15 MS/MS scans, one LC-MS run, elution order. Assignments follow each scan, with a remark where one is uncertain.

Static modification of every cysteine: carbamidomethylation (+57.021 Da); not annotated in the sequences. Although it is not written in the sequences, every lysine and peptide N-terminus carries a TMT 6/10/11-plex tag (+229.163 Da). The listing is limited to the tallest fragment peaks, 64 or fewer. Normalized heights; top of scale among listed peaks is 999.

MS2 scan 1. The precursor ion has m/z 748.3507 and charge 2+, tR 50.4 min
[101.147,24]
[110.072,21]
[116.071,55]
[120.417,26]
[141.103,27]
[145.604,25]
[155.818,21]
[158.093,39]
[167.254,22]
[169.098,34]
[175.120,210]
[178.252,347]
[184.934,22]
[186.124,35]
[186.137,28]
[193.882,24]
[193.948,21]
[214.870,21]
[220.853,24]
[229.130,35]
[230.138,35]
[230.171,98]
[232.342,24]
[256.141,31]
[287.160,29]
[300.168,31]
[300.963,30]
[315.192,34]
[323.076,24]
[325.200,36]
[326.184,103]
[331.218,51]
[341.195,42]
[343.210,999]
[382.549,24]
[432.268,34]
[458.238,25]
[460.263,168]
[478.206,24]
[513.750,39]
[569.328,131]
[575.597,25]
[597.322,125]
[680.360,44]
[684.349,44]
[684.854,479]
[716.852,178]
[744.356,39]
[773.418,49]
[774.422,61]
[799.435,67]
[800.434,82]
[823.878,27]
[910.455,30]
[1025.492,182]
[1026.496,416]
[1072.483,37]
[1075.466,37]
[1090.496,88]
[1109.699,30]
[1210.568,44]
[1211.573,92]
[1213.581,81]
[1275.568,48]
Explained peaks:
343.210	y3
175.120	y1
460.263	b2
569.328	a3
597.322	b3
326.184	y3-NH3
230.171	cleaved tag
331.218	b1
680.360	b4-CH4SO
158.093	y1-NH3
744.356	b4
325.200	y3-H2O
229.130	y2-NH3
432.268	a2
458.238	y4
110.072	immonium H
Assignment: TEHM[Oxidation]FM[Oxidation]DPAR, probability 99%
Species: Desulfitobacterium hafniense; Residues whose order the peaks leave open: F5-M6, P8-A9

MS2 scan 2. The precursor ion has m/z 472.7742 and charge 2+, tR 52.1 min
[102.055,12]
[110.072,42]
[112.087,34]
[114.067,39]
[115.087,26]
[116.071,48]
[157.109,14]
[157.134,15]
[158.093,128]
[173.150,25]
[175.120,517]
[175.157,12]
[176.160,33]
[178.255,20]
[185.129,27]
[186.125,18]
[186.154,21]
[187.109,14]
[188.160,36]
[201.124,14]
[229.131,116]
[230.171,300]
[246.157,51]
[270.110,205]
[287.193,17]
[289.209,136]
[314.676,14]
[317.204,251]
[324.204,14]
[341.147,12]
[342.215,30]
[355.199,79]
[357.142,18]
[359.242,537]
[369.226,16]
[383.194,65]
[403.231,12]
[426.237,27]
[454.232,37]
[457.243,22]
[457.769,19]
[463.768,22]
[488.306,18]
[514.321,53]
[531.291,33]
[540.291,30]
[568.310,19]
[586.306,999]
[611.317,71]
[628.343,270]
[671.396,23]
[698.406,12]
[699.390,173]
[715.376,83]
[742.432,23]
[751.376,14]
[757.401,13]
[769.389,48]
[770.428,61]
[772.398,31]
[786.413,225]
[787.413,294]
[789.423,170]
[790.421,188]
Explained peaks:
586.306	b4
359.242	y3
175.120	y1
230.171	cleaved tag
628.343	y6
317.204	b1
270.110	int. PGD
699.390	b5
289.209	a1
158.093	y1-NH3
229.131	y2-NH3
611.317	y6-NH3
383.194	int. PGDI
770.428	b6
246.157	y2
454.232	int. PGDIA
112.087	immonium R-NH3
531.291	y5
342.215	y3-NH3
185.129	int. IA
742.432	a6
671.396	a5
463.768	parent-H2O++
457.243	y4-NH3
157.134	int. IA-CO
157.109	y1-H2O
314.676	y6++
Assignment: SPGDIAR, probability 60%; else another sequence or form, probability 40%

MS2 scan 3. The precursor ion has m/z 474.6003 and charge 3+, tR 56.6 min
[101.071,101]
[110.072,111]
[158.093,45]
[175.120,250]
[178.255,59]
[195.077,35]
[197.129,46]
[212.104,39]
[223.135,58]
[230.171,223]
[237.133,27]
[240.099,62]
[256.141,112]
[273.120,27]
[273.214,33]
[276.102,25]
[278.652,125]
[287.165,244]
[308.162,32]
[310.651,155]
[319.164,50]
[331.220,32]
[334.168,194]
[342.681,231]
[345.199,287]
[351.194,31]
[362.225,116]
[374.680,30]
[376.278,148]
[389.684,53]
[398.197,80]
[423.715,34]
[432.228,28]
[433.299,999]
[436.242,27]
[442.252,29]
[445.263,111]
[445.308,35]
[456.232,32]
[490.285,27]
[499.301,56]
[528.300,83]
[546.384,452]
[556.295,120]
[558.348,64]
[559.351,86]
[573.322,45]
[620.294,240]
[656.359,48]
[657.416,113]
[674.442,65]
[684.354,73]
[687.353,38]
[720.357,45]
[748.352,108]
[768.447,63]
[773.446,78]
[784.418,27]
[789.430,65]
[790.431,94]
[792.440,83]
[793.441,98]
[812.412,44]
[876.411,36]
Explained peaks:
433.299	y2
546.384	y3
345.199	b1
620.294	b3
230.171	cleaved tag
376.278	y1
556.295	b3-CH4SO
657.416	y4-NH3
445.263	a2
748.352	b4
101.071	immonium Q
684.354	b4-CH4SO
674.442	y4
720.357	a4
812.412	b5-CH4SO
876.411	b5
456.232	b2-NH3
Assignment: DQM[Oxidation]QQLGK, probability 99%
Species: Desulfitobacterium hafniense; Residues whose order the peaks leave open: Q2-M3

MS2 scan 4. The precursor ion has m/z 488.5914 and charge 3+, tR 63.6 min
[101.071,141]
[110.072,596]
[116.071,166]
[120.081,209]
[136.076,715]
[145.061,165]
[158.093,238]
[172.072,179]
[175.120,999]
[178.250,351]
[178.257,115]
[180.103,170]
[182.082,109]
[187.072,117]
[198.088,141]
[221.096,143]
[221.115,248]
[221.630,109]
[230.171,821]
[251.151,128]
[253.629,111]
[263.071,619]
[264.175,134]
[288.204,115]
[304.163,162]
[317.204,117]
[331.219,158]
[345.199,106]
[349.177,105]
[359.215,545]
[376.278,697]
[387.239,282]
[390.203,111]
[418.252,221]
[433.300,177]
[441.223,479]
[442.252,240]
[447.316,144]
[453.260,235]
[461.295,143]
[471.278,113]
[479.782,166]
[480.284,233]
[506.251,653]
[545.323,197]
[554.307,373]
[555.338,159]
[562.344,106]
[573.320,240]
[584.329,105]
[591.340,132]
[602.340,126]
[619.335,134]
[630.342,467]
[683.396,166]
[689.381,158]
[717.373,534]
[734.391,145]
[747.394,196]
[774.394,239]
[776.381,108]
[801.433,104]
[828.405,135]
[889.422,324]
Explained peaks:
175.120	y1
230.171	cleaved tag
136.076	immonium Y
506.251	b2
110.072	immonium H
359.215	b1
717.373	y5
441.223	y3
554.307	y4
221.115	y3++
442.252	b2-CH4SO
158.093	y1-NH3
747.394	b4
683.396	b4-CH4SO
304.163	y2
555.338	b3-CH4SO
331.219	a1
101.071	immonium Q
828.405	y6-NH3
619.335	b3
591.340	a3
Assignment: EM[Oxidation]LQYLHER, probability 99%
Species: Desulfitobacterium hafniense; Residues whose order the peaks leave open: none

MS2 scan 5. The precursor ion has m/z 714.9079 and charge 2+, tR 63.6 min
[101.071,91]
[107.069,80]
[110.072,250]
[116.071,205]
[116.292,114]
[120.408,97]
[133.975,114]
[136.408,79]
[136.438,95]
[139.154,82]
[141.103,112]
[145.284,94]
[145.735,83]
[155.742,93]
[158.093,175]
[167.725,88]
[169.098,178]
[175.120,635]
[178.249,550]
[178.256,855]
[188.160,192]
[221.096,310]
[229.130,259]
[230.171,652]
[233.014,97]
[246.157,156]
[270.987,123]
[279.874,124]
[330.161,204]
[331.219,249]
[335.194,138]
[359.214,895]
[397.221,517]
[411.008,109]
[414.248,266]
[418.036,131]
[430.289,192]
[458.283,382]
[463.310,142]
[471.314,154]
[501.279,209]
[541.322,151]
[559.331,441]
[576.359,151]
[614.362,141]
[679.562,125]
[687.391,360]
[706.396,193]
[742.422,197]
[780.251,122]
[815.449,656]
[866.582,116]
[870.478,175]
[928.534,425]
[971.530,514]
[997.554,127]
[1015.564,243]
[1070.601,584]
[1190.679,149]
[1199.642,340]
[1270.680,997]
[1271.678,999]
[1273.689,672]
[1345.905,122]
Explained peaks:
359.214	b1
815.449	b5
230.171	cleaved tag
175.120	y1
1070.601	y10
397.221	y4-NH3
971.530	y9
559.331	b3
928.534	b6
458.283	b2
687.391	b4
414.248	y4
229.130	y2-NH3
331.219	a1
1015.564	b7
501.279	y5
742.422	y7
706.396	parent-NH3++
430.289	a2
169.098	int. PA
870.478	y8
158.093	y1-NH3
246.157	y2
541.322	b3-H2O
614.362	y6
997.554	b7-H2O
141.103	int. PA-CO
101.071	immonium Q
Assignment: EVTQQLSPAAR, probability 99%
Species: Desulfitobacterium hafniense; Residues whose order the peaks leave open: P8-A9

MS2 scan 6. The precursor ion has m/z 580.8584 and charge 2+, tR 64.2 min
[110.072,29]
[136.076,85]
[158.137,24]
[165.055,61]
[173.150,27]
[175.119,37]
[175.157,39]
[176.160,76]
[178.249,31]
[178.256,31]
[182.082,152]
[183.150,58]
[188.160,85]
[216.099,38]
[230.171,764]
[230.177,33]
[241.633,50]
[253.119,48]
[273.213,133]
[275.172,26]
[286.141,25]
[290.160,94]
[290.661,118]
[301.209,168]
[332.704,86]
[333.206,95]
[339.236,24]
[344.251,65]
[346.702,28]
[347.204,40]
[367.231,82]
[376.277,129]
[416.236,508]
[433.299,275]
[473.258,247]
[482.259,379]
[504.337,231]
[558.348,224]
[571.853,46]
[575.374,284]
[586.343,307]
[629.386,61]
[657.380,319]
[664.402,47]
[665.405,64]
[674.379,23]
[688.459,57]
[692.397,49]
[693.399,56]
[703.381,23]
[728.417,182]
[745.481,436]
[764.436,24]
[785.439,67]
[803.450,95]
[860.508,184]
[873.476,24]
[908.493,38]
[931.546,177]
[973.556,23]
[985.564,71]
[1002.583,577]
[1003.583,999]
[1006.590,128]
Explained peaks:
230.171	cleaved tag
416.236	b2
745.481	y6
657.380	b5
586.343	b4
575.374	y4
433.299	y2
473.258	b3
504.337	y3
558.348	y4-NH3
860.508	y7
728.417	b6
301.209	b1
273.213	a1
376.277	y1
785.439	b7
629.386	a5
688.459	y5
571.853	parent-H2O++
286.141	int. DGL
Assignment: ADGLAAGK, probability 99%
Species: Desulfitobacterium hafniense; Residues whose order the peaks leave open: none

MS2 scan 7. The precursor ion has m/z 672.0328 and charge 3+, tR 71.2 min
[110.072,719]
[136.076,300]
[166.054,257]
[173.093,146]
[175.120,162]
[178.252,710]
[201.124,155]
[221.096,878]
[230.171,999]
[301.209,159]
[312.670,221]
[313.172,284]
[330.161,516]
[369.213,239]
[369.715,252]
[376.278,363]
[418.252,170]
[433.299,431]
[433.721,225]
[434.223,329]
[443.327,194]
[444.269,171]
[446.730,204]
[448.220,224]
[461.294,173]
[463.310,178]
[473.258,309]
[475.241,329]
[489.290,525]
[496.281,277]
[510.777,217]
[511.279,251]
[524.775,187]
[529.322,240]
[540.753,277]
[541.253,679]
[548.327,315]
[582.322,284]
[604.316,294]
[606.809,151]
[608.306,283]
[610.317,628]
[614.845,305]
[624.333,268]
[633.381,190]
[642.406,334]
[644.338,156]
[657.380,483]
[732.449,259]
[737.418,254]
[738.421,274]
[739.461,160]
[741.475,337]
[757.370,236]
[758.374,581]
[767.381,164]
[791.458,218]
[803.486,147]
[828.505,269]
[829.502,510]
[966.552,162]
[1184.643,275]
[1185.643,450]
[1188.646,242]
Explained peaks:
230.171	cleaved tag
110.072	immonium H
610.317	b3
433.299	y2
376.278	y1
475.241	b7++
548.327	y3
473.258	b2
136.076	immonium Y
582.322	a3
732.449	y5
448.220	int. QGVY
446.730	b6++
524.775	b8++
966.552	y7
803.486	y6
Assignment: ENHPGQGVYAAIDGK, probability 99%
Species: Desulfitobacterium hafniense; Residues whose order the peaks leave open: E1-N2, P4-Q6, A11-I12
Likely co-fragmented peptide: ATSDYLSK/2 at m/z 671.89, with y2 463.310, b3 489.290, b4 604.316, y4 739.461, b5 767.381

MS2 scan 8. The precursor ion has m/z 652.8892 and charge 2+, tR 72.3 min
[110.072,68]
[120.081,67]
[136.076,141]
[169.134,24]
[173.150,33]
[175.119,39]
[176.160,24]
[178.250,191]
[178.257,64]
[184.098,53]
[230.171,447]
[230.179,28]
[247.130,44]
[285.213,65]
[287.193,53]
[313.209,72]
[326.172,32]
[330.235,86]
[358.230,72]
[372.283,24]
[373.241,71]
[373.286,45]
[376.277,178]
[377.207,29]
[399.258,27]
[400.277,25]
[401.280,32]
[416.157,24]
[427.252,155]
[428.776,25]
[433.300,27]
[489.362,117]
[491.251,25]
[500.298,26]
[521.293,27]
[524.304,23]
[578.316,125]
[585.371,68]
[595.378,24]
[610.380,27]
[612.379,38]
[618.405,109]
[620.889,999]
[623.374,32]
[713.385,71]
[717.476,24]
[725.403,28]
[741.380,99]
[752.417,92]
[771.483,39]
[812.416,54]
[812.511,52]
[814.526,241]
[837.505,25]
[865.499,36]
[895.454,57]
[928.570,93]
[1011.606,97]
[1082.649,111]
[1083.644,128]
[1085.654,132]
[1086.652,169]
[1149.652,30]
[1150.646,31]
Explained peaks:
620.889	parent-CH4SO++
230.171	cleaved tag
814.526	y5
376.277	y1
427.252	b2-CH4SO
489.362	y2
618.405	y3
928.570	y6
752.417	b5-CH4SO
865.499	b6-CH4SO
623.374	b4-CH4SO
377.207	b1
399.258	y5-NH3++
491.251	b2
717.476	y4
524.304	b3-CH4SO
Assignment: M[Oxidation]NPVELK, probability 99%
Species: Desulfitobacterium hafniense; Residues whose order the peaks leave open: none

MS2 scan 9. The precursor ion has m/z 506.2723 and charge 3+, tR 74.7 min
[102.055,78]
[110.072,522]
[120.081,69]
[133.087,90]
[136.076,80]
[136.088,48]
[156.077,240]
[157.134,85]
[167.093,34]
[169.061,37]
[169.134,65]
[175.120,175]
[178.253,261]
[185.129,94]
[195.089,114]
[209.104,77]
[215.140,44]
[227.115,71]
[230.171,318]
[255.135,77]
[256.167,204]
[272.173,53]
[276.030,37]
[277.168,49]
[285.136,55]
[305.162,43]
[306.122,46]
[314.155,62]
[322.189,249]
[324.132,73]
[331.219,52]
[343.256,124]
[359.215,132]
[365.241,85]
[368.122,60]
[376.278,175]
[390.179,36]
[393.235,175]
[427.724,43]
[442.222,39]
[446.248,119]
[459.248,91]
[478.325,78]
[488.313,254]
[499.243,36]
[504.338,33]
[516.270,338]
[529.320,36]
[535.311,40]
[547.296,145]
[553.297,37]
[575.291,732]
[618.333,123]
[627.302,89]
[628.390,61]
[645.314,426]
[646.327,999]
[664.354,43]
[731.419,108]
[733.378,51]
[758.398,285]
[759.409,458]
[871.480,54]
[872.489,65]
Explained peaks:
646.327	b4
575.291	b3
110.072	immonium H
759.409	b5
645.314	y5
516.270	y4
230.171	cleaved tag
758.398	y6
322.189	y2
175.120	y1
547.296	a3
359.215	b1
618.333	a4
446.248	b2
195.089	int. GH
731.419	a5
185.129	int. AL
459.248	y3
627.302	y5-H2O
157.134	int. AL-CO
102.055	immonium E
324.132	int. EGH
120.081	immonium F
872.489	b6
314.155	y5-H2O++
285.136	int. HF
871.480	y7
331.219	a1
306.122	int. EGH-H2O
305.162	y2-NH3
442.222	y3-NH3
499.243	y4-NH3
167.093	int. GH-CO
Assignment: ESEALLEGHFR, probability 99%
Species: Desulfitobacterium hafniense; Residues whose order the peaks leave open: none

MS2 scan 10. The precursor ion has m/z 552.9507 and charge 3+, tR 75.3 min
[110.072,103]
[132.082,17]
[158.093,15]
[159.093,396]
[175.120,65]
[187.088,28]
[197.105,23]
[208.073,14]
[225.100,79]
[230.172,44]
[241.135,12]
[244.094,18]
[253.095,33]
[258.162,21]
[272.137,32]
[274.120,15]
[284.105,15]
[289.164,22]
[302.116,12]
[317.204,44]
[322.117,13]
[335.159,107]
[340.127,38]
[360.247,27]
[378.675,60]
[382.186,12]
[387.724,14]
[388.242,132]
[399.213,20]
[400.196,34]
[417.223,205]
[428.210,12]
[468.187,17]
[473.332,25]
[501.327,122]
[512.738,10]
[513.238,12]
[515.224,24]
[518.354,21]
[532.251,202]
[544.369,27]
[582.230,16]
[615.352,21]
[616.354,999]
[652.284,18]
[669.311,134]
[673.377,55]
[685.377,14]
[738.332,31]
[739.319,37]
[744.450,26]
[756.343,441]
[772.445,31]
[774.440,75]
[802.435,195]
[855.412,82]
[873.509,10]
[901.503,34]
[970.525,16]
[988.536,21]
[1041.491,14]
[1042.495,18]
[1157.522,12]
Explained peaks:
616.354	b4
756.343	y6
159.093	immonium W
417.223	y3
532.251	y4
802.435	b5
669.311	y5
388.242	b2
501.327	b3
335.159	y5++
110.072	immonium H
855.412	y7
225.100	int. SH
774.440	a5
175.120	y1
378.675	y6++
230.172	cleaved tag
317.204	b1
340.127	int. SHD
739.319	y6-NH3
901.503	b6
400.196	y3-NH3
253.095	int. HD
272.137	y2-NH3
738.332	y6-H2O
360.247	a2
473.332	a3
515.224	y4-NH3
197.105	int. SH-CO
289.164	y2
988.536	b7
399.213	y3-H2O
652.284	y5-NH3
244.094	int. DQ
1042.495	y8 13C
468.187	int. SHDQ
970.525	b7-H2O
274.120	int. DW-CO
158.093	y1-NH3
1041.491	y8
322.117	int. SHD-H2O
513.238	y8-NH3++ 13C
302.116	int. DW
428.210	y7++
512.738	y8-NH3++
873.509	a6
Assignment: SALDWVSHDQNR, probability 99%
Species: Desulfitobacterium hafniense; Residues whose order the peaks leave open: none

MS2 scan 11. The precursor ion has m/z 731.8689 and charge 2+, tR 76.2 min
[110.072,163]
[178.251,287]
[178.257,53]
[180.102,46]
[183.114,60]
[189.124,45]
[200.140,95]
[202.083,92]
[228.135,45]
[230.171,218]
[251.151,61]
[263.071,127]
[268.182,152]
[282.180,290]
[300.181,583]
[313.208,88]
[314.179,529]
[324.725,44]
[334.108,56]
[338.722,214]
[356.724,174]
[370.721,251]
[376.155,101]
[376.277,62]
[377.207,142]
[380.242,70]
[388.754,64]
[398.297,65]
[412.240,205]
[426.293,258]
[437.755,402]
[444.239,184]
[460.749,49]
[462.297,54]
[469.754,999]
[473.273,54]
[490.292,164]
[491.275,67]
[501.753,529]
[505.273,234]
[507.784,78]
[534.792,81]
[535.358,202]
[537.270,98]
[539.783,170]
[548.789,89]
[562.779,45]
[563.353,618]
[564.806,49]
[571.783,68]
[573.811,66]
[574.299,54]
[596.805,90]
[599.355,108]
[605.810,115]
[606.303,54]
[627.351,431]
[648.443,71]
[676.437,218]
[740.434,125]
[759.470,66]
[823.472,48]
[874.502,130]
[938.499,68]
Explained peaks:
563.353	b3-CH4SO
501.753	b6++
627.351	b3
426.293	b2-CH4SO
230.171	cleaved tag
676.437	b4-CH4SO
444.239	b5++
490.292	b2
110.072	immonium H
377.207	b1
740.434	b4
599.355	a3
376.155	int. LM[Oxidation]D
537.270	b7++
571.783	b8-H2O++
938.499	b6-CH4SO
334.108	int. M[Oxidation]DA
462.297	a2
823.472	b5-CH4SO
189.124	y2
Assignment: M[Oxidation]LHLM[Oxidation]DASNLG, probability 90%
Species: Desulfitobacterium hafniense; Residues whose order the peaks leave open: S8-N9, L10-G11

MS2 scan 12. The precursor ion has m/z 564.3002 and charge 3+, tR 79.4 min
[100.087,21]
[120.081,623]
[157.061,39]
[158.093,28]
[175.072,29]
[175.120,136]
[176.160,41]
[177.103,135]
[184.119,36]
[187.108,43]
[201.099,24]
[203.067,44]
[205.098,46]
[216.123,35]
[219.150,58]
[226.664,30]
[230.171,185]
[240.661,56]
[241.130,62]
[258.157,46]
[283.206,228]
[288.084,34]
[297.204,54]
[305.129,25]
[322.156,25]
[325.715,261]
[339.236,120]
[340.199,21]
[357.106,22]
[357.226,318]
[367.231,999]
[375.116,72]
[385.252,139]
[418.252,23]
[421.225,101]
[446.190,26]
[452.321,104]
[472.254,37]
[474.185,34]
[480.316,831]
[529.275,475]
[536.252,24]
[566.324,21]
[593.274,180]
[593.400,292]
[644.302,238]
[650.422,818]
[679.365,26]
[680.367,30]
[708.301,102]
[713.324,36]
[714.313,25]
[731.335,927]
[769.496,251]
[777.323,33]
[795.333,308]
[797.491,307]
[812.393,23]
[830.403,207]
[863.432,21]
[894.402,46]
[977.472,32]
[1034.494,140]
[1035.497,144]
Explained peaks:
367.231	b1
731.335	y7-CH4SO
480.316	b2
650.422	b4
120.081	immonium F
529.275	y5-CH4SO
357.226	y3-CH4SO
795.333	y7
797.491	b5
593.400	b3
325.715	b4++
769.496	a5
644.302	y6-CH4SO
830.403	y8-CH4SO
230.171	cleaved tag
593.274	y5
1035.497	y10-CH4SO 13C
1034.494	y10-CH4SO
175.120	y1
177.103	int. GF-CO
339.236	a1
452.321	a2
708.301	y6
421.225	y3
375.116	int. SDGD
240.661	b2++
297.204	b3++
205.098	int. GF
258.157	y2-CH4SO
894.402	y8
203.067	int. SD
187.108	int. VS
472.254	y4-CH4SO
184.119	b1++
288.084	int. DGD
777.323	y7-H2O
977.472	y9-CH4SO
175.072	int. SD-CO
158.093	y1-NH3
322.156	y2
305.129	y2-NH3
536.252	y4
Assignment: HLIGFVSDGDVM[Oxidation]R, probability 99%
Species: Desulfitobacterium hafniense; Residues whose order the peaks leave open: none

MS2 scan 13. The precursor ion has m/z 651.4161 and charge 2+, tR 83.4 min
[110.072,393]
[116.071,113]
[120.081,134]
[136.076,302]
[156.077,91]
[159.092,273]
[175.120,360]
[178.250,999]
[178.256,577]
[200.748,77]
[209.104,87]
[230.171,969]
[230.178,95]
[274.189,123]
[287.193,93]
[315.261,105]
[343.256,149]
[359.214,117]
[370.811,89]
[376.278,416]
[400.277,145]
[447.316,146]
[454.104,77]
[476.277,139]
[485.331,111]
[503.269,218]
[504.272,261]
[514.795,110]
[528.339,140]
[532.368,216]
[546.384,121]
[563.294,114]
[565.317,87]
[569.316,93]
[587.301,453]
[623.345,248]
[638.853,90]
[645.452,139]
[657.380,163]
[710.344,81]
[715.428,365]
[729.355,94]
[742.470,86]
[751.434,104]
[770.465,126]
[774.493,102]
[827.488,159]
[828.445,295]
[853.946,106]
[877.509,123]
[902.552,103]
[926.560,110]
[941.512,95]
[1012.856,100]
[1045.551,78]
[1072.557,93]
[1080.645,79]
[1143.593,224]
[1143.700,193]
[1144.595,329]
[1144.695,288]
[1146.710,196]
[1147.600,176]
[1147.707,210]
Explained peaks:
230.171	cleaved tag
376.278	y1
532.368	y3
657.380	b4
827.488	b6
400.277	b2
528.339	b3
645.452	y4
770.465	b5
926.560	b7
902.552	y6
774.493	y5
287.193	b1
742.470	a5
Assignment: GLQELGVK, probability 99%
Species: Desulfitobacterium hafniense; Residues whose order the peaks leave open: none

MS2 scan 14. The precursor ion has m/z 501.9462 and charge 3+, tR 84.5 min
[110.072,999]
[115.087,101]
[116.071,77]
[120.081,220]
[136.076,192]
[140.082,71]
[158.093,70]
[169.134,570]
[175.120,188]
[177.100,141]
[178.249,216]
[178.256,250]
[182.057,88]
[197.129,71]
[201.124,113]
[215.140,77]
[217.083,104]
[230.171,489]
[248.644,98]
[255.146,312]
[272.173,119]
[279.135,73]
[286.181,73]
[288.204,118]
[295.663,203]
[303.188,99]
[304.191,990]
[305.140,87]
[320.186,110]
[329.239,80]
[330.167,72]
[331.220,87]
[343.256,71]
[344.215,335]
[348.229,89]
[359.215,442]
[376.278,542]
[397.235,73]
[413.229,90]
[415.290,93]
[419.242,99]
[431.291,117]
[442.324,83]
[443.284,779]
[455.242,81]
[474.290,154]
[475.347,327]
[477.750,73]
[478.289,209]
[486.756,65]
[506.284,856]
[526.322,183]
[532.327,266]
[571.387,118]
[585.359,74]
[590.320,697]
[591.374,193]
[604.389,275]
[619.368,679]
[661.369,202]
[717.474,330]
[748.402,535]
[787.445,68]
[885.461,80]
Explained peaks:
110.072	immonium H
506.284	b2
619.368	b3
748.402	y6
230.171	cleaved tag
359.215	b1
255.146	y2-NH3
532.327	y4
120.081	immonium F
478.289	a2
661.369	y5
591.374	a3
175.120	y1
272.173	y2
419.242	y3
413.229	b5-H2O++
331.220	a1
885.461	y7
477.750	b6-H2O++
330.167	int. SEI
158.093	y1-NH3
486.756	b6++
Assignment: EFIHSEIFPR, probability 99%
Species: Desulfitobacterium hafniense; Residues whose order the peaks leave open: none

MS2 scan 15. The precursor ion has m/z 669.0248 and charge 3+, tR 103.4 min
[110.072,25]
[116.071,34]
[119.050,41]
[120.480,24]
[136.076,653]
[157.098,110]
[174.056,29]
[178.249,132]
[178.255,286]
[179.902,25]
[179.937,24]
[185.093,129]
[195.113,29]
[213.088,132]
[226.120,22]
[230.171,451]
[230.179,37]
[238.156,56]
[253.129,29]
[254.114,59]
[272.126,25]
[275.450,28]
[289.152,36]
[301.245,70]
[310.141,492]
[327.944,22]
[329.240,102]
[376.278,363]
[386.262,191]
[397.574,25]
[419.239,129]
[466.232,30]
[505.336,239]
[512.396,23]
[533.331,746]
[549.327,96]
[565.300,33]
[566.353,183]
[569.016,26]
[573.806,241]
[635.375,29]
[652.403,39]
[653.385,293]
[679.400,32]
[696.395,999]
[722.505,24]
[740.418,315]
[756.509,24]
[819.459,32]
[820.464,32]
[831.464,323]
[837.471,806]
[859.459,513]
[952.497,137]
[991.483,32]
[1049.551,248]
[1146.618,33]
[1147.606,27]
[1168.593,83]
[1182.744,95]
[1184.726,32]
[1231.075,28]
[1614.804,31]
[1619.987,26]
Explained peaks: no assignments
Assignment: unassigned

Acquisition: The sample was sourced from Desulfitobacterium hafniense DCB-2. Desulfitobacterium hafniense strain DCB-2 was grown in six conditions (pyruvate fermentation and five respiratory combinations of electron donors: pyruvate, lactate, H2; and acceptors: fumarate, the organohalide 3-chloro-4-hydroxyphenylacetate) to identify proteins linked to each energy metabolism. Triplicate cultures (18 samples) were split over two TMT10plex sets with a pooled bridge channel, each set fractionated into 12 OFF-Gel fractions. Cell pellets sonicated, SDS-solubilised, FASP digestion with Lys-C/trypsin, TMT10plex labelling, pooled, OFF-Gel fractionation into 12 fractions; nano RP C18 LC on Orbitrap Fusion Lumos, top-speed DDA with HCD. Sample details: strain: DCB-2; material: cells; extract: OFF-Gel peptide fraction; fraction: 04. Digestion of the proteins employed trypsin. Tandem mass spectra were obtained on Orbitrap Fusion Lumos by means of HCD fragmentation.